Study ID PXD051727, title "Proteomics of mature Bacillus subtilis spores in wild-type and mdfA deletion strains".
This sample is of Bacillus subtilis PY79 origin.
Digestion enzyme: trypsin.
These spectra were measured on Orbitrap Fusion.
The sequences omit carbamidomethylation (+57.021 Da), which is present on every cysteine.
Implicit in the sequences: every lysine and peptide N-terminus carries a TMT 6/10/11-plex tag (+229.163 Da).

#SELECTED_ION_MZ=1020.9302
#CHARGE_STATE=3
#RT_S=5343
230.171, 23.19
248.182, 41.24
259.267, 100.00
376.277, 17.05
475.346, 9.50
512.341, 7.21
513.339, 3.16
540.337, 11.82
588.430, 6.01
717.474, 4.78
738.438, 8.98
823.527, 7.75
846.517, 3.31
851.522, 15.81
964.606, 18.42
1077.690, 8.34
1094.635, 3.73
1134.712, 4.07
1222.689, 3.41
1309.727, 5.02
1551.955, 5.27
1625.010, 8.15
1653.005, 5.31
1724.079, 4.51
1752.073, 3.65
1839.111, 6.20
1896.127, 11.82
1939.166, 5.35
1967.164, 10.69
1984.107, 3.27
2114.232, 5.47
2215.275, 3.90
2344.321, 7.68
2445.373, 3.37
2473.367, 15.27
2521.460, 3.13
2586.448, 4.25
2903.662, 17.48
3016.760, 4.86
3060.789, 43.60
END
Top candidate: Q(-17.03)AKPTILIGTSTVSGAFTEEIVK
Probability: 60%
Next best: other 40%
Peak identities:
230.171 tag ion
376.277 y1
475.346 y2
588.430 y3
717.474 y4
846.517 y5
1094.635 y7
1222.689 y9
1309.727 y10
1551.955 b11
1625.010 a12
1653.005 b12
1724.079 a13
1752.073 b13
1839.111 b14
1896.127 b15
1939.166 a16
1967.164 b16
2114.232 b17
2215.275 b18
2344.321 b19
2445.373 a20
2473.367 b20
2586.448 b21
3060.789 precursor